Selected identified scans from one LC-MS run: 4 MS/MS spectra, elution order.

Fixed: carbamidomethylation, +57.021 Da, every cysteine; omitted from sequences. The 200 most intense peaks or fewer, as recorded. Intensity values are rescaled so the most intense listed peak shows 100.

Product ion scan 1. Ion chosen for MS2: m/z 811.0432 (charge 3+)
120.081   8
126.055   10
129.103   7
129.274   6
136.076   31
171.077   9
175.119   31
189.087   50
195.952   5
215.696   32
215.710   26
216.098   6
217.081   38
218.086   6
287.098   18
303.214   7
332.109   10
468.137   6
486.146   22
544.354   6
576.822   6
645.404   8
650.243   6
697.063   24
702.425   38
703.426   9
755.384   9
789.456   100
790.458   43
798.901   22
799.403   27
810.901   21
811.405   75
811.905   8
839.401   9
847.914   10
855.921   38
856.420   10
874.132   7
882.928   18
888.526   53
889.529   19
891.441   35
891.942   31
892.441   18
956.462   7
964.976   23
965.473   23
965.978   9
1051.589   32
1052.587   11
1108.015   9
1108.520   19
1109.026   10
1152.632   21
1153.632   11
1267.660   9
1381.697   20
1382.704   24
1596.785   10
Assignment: SEDGNFANSQNDTYVSGTQIKR - 99%
Formula: C100H155N31O40; Bonds covered: 18 of 21; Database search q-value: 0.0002; Order not shown by the fragments: S1-E2, G4-N5, Q19-I20
Matched peaks: 789.456 y7+, 888.526 y8+, 189.087 a2+, 790.458 y7+ M+1, 217.081 b2+, 702.425 y6+, 855.921 y15++, 891.441 y16++, 1051.589 y9+, 175.119 y1+, 136.076 immonium Y, 891.942 y16++ M+1, 799.403 y14++ M+1, 1382.704 y12+ M+1, 965.473 y17++ M+1, 964.976 y17++, 486.146 b5-NH3+, 798.901 y14++, 1152.632 y10+, 1381.697 y12+, 1108.520 y20++ M+1, 889.529 y8+ M+1, 892.441 y16++ M+2, 882.928 y16-NH3++, 287.098 int DGN, 1052.587 y9+ M+1, 1153.632 y10+ M+1, 1109.026 y20++ M+2, 332.109 b3+, 1596.785 y14+, 856.420 y15++ M+1, 755.384 y13++, 703.426 y6+ M+1, 1108.015 y20++, 1267.660 y11+, 965.978 y17++ M+2, 645.404 y5+, 120.081 immonium F, 303.214 y2+, 956.462 y17-NH3++, 576.822 y10++, 216.098 int SQ, 650.243 b6+, 218.086 b2+ M+1, 544.354 y4+

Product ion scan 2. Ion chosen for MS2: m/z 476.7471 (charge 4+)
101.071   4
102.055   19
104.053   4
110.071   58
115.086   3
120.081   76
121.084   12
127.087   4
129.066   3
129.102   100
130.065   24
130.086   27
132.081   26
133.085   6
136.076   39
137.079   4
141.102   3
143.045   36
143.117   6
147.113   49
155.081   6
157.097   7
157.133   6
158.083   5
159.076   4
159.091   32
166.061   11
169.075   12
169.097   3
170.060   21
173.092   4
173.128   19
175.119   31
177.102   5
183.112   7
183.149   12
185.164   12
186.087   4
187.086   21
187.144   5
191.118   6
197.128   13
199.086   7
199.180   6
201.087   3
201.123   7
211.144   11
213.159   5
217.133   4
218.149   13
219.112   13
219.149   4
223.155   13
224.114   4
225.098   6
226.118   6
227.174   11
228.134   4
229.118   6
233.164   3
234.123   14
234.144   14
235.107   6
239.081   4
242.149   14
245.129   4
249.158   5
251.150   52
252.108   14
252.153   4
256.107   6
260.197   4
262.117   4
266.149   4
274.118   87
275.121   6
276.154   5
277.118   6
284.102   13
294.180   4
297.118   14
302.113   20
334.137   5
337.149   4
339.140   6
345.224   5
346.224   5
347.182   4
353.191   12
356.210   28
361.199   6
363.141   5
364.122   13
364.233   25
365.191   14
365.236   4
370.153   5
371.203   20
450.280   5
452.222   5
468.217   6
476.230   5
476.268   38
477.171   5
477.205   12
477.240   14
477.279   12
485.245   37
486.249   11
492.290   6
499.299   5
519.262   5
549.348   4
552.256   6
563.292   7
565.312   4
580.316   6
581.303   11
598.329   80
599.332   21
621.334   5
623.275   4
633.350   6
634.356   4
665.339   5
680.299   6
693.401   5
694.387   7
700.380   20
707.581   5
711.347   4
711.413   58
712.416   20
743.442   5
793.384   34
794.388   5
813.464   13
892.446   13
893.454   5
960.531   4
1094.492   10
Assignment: DWLHLQEDGVIINHSK - 98%
Formula: C85H130N24O26; Bonds covered: 10 of 15; Order not shown by the fragments: D1-W2, L3-H4, Q6-G9
Matched peaks: 129.102 y1-H2O+, 274.118 a2+, 598.329 y5+, 711.413 y6+, 110.071 immonium H, 251.150 int LH, 147.113 y1+, 485.245 y4+, 159.091 immonium W, 356.210 y6++, 130.086 y1-NH3+, 364.233 int LHL, 599.332 y5+ M+1, 712.416 y6+ M+1, 371.203 y3+, 302.113 b2+, 102.055 immonium E, 234.123 y4-H2O++, 234.144 y2+, 252.108 int NH, 365.191 int INH, 242.149 int LQ, 223.155 int LH-CO, 284.102 b2-H2O+, 185.164 int VI-CO, 353.191 y3-H2O+, 581.303 y5-NH3+, 227.174 int II, 486.249 y4+ M+1, 1094.492 b9+, 694.387 y6-NH3+, 157.097 int GV, 275.121 a2+ M+1, 468.217 y4-NH3+, 552.256 b4+, 199.180 int II-CO, 580.316 y5-H2O+, 339.140 int NHS, 492.290 int LHLQ, 225.098 int HS, 452.222 int INHS, 213.159 int VI, 693.401 y6-H2O+, 177.102 y3-H2O++, 665.339 b5+, 101.071 immonium Q, 224.114 int NH-CO, 228.134 int IN, 365.236 int LHL M+1, 252.153 int LH M+1

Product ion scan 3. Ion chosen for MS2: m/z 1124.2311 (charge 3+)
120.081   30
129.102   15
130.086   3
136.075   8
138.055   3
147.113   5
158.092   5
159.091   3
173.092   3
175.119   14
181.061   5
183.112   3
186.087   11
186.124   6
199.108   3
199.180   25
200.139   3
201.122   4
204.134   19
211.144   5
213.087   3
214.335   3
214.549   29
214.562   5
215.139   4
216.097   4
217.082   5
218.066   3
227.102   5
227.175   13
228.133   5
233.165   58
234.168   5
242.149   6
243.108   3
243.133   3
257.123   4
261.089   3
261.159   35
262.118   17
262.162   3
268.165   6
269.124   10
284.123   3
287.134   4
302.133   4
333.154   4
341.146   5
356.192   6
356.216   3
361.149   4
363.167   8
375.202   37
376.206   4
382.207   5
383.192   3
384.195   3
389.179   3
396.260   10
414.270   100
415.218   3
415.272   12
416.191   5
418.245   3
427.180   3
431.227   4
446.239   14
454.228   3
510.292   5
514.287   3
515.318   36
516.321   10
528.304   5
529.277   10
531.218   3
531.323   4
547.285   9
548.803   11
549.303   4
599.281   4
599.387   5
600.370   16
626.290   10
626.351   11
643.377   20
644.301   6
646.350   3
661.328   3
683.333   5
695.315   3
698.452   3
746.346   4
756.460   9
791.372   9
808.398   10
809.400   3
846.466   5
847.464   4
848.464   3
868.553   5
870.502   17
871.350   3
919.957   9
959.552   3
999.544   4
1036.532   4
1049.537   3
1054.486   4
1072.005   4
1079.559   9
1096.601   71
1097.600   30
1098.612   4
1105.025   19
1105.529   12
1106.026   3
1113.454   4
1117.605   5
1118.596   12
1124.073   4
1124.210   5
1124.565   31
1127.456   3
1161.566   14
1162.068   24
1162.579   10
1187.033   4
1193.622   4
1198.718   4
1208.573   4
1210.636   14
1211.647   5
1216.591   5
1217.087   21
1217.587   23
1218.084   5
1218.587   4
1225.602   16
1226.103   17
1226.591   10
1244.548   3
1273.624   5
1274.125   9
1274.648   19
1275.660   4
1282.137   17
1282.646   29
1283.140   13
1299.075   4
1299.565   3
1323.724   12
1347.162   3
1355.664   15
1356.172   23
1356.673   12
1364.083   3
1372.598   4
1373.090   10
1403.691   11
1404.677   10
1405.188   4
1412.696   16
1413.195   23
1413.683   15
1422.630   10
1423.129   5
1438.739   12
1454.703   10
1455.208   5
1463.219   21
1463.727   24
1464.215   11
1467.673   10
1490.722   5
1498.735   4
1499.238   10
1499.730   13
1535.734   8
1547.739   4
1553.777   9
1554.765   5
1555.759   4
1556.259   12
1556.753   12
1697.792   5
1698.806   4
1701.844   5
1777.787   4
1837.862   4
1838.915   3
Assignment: LFNATNFLQLNQEHFDDLNPENIQTPLGK - 99%
Formula: C151H228N40O48; Bonds covered: 22 of 28; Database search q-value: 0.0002; Order not shown by the fragments: L1-F2, N11-F15, P26-L27
Matched peaks: 414.270 y4+, 1096.601 y10+, 233.165 a2+, 375.202 b3+, 515.318 y5+, 261.159 b2+, 120.081 immonium F, 1097.600 y10+ M+1, 1282.646 y22++ M+1, 1162.068 y20++ M+1, 1463.727 y25++ M+1, 1413.195 y24++ M+1, 1356.172 y23++ M+1, 1217.587 y21-NH3++ M+1, 1463.219 y25++, 1217.087 y21-NH3++, 643.377 y6+, 1105.025 y19++, 204.134 y2+, 870.502 y8+, 1282.137 y22++, 262.118 int FN, 1226.103 y21++ M+1, 1412.696 y24++, 1225.602 y21++, 129.102 y1-H2O+, 1355.664 y23++, 1161.566 y20++, 446.239 b4+, 1210.636 y11+, 1283.140 y22++ M+2, 1499.730 y26++ M+2, 1356.673 y23++ M+2, 1438.739 y13+, 1323.724 y12+, 415.272 y4+ M+1, 1105.529 y19++ M+1, 186.087 int NA, 626.351 y6-NH3+, 1403.691 y24-H2O++, 548.803 y10++, 529.277 b5-H2O+, 396.260 y4-H2O+, 269.124 int NAT-H2O, 1499.238 y26++ M+1, 1454.703 y25-NH3++, 516.321 y5+ M+1, 1162.579 y20++ M+2, 808.398 b7+, 547.285 b5+, 1553.777 y14+, 1274.125 y22-NH3++ M+1, 791.372 b7-NH3+, 756.460 y7+, 363.167 int TNF, 268.165 int PLG, 356.192 int QLN, 242.149 int LQ, 186.124 y2-H2O+, 644.301 b6-NH3+, 1455.208 y25-NH3++ M+1, 147.113 y1+, 1211.647 y11+ M+1, 158.092 int NA-CO, 683.333 int PENIQT, 341.146 int NPE, 211.144 int PL, 1216.591 y21-H2O++, 1273.624 y22-NH3++, 227.102 int PE, 234.168 a2+ M+1, 1218.084 y21-NH3++ M+2, 228.133 int LN, 549.303 y10++ M+1, 333.154 int FNA, 376.206 b3+ M+1, 287.134 int NAT, 1098.612 y10+ M+2, 1193.622 y11-NH3+, 1218.587 y21-NH3++ M+3, 1498.735 y26++, 999.544 y9+, 1072.005 b18-H2O++, 216.097 int TN, 1347.162 y23-NH3++, 661.328 b6+, 454.228 int LNPE, 200.139 int LN-CO, 1049.537 b9+, 1106.026 y19++ M+2, 262.162 b2+ M+1, 173.092 int AT, 809.400 b7+ M+1, 418.245 a4+, 199.108 int TP, 130.086 y1-NH3+, 243.108 int NQ

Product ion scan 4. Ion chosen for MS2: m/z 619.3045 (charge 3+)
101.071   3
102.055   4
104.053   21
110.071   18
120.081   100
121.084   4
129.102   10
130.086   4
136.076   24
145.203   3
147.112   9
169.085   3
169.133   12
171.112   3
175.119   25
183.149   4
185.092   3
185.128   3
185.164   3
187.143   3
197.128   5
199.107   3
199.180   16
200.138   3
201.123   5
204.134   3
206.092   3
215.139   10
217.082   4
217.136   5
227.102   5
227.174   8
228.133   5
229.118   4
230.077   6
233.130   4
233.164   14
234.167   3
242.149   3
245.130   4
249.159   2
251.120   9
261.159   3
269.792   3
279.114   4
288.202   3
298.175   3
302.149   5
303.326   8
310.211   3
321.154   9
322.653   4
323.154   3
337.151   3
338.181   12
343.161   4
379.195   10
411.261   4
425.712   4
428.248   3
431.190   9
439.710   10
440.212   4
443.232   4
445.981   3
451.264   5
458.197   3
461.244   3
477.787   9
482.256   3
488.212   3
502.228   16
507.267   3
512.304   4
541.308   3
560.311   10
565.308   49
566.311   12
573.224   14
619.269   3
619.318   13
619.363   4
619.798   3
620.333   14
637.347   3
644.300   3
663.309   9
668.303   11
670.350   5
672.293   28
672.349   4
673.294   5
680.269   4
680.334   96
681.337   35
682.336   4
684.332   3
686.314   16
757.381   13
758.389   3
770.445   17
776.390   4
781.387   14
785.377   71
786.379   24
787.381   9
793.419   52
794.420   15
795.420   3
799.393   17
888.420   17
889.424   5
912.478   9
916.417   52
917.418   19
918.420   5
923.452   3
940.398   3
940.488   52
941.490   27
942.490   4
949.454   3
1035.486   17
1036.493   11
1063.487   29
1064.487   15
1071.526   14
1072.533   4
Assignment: DEGRDVLMFIDNIYR - 99%
Formula: C81H126N22O26S; Bonds covered: 11 of 14; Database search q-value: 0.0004; Order not shown by the fragments: D1-R4
Matched peaks: 120.081 immonium F, 680.334 y5+, 785.377 b7+, 793.419 y6+, 940.488 y7+, 916.417 b8+, 565.308 y4+, 681.337 y5+ M+1, 1063.487 b9+, 672.293 b6+, 941.490 y7+ M+1, 175.119 y1+, 786.379 b7+ M+1, 136.076 immonium Y, 104.053 immonium M, 917.418 b8+ M+1, 888.420 a8+, 1035.486 a9+, 1064.487 b9+ M+1, 794.420 y6+ M+1, 573.224 b5+, 1071.526 y8+, 233.164 int FI-CO, 757.381 a7+, 338.181 y2+, 566.311 y4+ M+1, 1036.493 a9+ M+1, 787.381 b7+ M+2, 321.154 y2-NH3+, 663.309 y5-NH3+, 251.120 int MF-CO, 230.077 int DN, 228.133 int NI, 451.264 y3+, 201.123 int ID-CO, 918.420 b8+ M+2, 889.424 a8+ M+1, 673.294 b6+ M+1, 217.136 int LM-CO, 217.082 a2+, 279.114 int MF, 343.161 int IDN, 245.130 int LM, 1072.533 y8+ M+1, 682.336 y5+ M+2, 229.118 int ID, 776.390 y6-NH3+, 121.084 immonium F M+1, 102.055 immonium E, 942.490 y7+ M+2, 758.389 a7+ M+1, 795.420 y6+ M+2, 644.300 a6+, 923.452 y7-NH3+, 458.197 b4+, 234.167 int FI-CO M+1, 261.159 int FI, 200.138 int NI-CO

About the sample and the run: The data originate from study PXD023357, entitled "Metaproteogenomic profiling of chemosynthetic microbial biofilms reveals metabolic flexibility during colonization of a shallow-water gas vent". Sample details: organism: microbial mat metagenome (Epsilon- and Gammaproteobacteria); material: filamentous microbial biofilm; setting: shallow-water marine gas vent, about 3 m depth; extract: total protein, Laemmli buffer and urea, in-gel trypsin digest; method: label-free nanoLC-MS/MS, C18, Q Exactive HF, data-dependent acquisition. The proteins underwent trypsin digestion.